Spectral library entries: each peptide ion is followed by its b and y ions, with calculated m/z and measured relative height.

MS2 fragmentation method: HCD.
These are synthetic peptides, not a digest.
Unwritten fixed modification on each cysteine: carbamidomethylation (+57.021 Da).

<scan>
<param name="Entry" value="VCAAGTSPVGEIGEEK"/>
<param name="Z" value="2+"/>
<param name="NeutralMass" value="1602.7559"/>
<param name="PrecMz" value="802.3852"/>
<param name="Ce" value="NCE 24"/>
<Mz>957.489 1202.590 260.106 331.143 1044.521 1344.664 1273.627 402.181 462.219 761.368 1145.568 752.851 575.304 672.836 560.250 459.202 647.282 276.155 744.334 843.403 147.113 1029.467 1142.551 637.317 704.346 860.436 405.198 479.248 601.799 1328.615 1457.658 1199.573 1504.695</Mz>
<y>1.00 0.86 0.86 0.84 0.70 0.70 0.53 0.46 0.33 0.32 0.29 0.23 0.22 0.14 0.14 0.13 0.11 0.11 0.08 0.07 0.06 0.05 0.05 0.05 0.04 0.03 0.03 0.03 0.02 0.02 0.02 0.01 0.01</y>
<ion>"y9" "y12" "b2" "b3" "y10" "y14" "y13" "b4" "y4" "y7" "y11" "y15++" "y5" "y14++" "b6" "b5" "b7" "y2" "b8" "b9" "y1" "b11" "b12" "y13++" "y6" "y8" "y3" "y9++" "y12++" "b14" "b15" "b13" "y15"</ion>
</scan>

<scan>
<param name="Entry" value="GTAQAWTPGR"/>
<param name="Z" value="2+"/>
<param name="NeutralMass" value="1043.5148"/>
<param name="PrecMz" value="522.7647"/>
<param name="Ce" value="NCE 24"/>
<Mz>616.320 687.357 430.241 329.193 429.209 815.416 443.730 358.172 408.212 615.289 886.453 716.336 159.076 230.114 175.119 232.140 494.254 870.410 308.664</Mz>
<y>1.00 0.81 0.60 0.55 0.21 0.19 0.13 0.13 0.12 0.11 0.10 0.08 0.07 0.03 0.02 0.02 0.01 0.01 0.01</y>
<ion>"y5" "y6" "y4" "y3" "b5" "y7" "y8++" "b4" "y7++" "b6" "y8" "b7" "b2" "b3" "y1" "y2" "y9++" "b9" "y5++"</ion>
</scan>

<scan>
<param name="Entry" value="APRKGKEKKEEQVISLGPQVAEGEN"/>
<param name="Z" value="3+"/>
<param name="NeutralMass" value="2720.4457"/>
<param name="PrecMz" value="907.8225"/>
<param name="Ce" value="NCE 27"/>
<Mz>811.473 911.531 1102.131 940.042 1137.650 1052.597 754.931 1202.171 854.989 519.205 900.406 448.167 1100.522 133.061 319.125 843.384 705.397 1230.682 618.273 641.367 1295.203 988.568 1013.490 262.103 1213.606</Mz>
<y>1.00 0.90 0.75 0.57 0.54 0.50 0.40 0.29 0.24 0.22 0.21 0.15 0.12 0.12 0.11 0.09 0.09 0.08 0.06 0.05 0.05 0.05 0.04 0.03 0.03</y>
<ion>"b14++" "b16++" "b20++" "b17++" "b21++" "b19++" "b13++" "b22++" "b15++" "y5" "y9" "y4" "y11" "y1" "y3" "y8" "b12++" "b23++" "y6" "b11++" "b24++" "b18++" "y10" "y2" "y12"</ion>
</scan>

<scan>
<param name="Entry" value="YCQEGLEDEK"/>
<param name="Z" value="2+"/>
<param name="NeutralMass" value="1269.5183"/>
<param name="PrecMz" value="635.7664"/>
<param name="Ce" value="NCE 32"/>
<Mz>690.330 819.373 324.101 947.432 276.155 391.182 147.113 554.235 520.225 1107.462 452.160</Mz>
<y>1.00 0.97 0.92 0.74 0.74 0.60 0.57 0.45 0.38 0.27 0.17</y>
<ion>"y6" "y7" "b2" "y8" "y2" "y3" "y1" "y9++" "y4" "y9" "b3"</ion>
</scan>

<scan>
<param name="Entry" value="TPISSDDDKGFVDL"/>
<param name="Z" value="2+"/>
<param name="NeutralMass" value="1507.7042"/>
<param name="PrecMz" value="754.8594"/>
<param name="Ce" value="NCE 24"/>
<Mz>689.312 1197.527 631.799 704.336 312.192 247.129 199.108 1110.495 1262.590 399.224 1163.521 1310.611 582.264 346.197 1023.463 655.809 793.409 959.432 601.283 908.436 716.310 132.102 831.337 486.256 678.382 1016.453 1377.617 550.287 493.266 508.730 1407.664</Mz>
<y>1.00 0.73 0.65 0.54 0.50 0.47 0.31 0.30 0.25 0.25 0.20 0.20 0.18 0.15 0.13 0.12 0.08 0.07 0.07 0.07 0.07 0.06 0.05 0.05 0.04 0.03 0.03 0.03 0.02 0.01 0.01</y>
<ion>"b13++" "y11" "b12++" "y13++" "b3" "y2" "b2" "y10" "b12" "b4" "b11" "y12" "b11++" "y3" "y9" "y12++" "y7" "b9" "b6" "y8" "b7" "y1" "b8" "b5" "y6" "b10" "b13" "y5" "y4" "b10++" "y13"</ion>
</scan>

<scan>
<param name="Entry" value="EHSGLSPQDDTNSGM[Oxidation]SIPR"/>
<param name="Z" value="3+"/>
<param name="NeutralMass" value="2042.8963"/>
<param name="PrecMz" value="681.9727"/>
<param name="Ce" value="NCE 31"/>
<Mz>272.172 611.278 763.377 676.345 877.420 267.109 472.288 524.246 175.119 1208.521 717.320 978.467 836.390 708.331 619.323 385.256 1093.494 951.417 1066.444 354.141 1167.491 411.162 584.249 641.271 382.192</Mz>
<y>1.00 0.60 0.40 0.37 0.32 0.29 0.24 0.23 0.15 0.12 0.11 0.10 0.10 0.08 0.08 0.08 0.08 0.07 0.05 0.05 0.05 0.05 0.05 0.03 0.03</y>
<ion>"y2" "b6" "y7" "y6" "y8" "b2" "y4" "b5" "y1" "y11" "y13++" "y9" "b8" "b7" "y5" "y3" "y10" "b9" "b10" "b3" "b11" "b4" "b11++" "b12++" "y7++"</ion>
</scan>

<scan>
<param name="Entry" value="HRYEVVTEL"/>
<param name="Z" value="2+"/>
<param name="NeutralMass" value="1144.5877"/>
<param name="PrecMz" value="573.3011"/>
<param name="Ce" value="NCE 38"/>
<Mz>685.342 586.273 343.174 293.640 784.410 132.102 392.709 294.167 885.458 1014.500 443.233 457.231 261.145 362.192 507.754 1008.536</Mz>
<y>1.00 0.92 0.51 0.46 0.38 0.25 0.13 0.13 0.09 0.09 0.04 0.04 0.03 0.03 0.02 0.01</y>
<ion>"b5" "b4" "b5++" "b4++" "b6" "y1" "b6++" "b2" "b7" "b8" "b7++" "b3" "y2" "y3" "b8++" "y8"</ion>
</scan>

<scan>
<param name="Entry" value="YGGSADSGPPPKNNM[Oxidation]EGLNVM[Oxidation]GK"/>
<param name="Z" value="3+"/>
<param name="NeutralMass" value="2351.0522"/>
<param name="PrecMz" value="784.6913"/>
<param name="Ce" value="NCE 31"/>
<Mz>829.405 901.432 958.946 780.879 857.916 221.092 734.387 351.170 732.353 278.114 994.464 204.134 564.281 863.429 365.146 551.210 638.242 1560.751 436.183 695.263</Mz>
<y>1.00 0.79 0.52 0.50 0.50 0.41 0.40 0.36 0.35 0.32 0.31 0.29 0.20 0.20 0.17 0.16 0.15 0.14 0.14 0.13</y>
<ion>"y15++" "y17++" "y18++" "y14++" "y16++" "b2" "y7" "y3" "y13++" "b3" "y19++" "y2" "y5" "y8" "b4" "b6" "b7" "y14" "b5" "b8"</ion>
</scan>

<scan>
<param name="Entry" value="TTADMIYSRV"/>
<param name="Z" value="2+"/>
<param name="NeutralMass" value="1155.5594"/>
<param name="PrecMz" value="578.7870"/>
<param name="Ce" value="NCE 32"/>
<Mz>954.471 524.283 883.434 768.407 637.367 203.103 389.167 361.219 1055.519 520.207 274.187 274.140</Mz>
<y>1.00 0.59 0.57 0.50 0.47 0.32 0.13 0.12 0.08 0.03 0.03 0.01</y>
<ion>"y8" "y4" "y7" "y6" "y5" "b2" "b4" "y3" "y9" "b5" "y2" "b3"</ion>
</scan>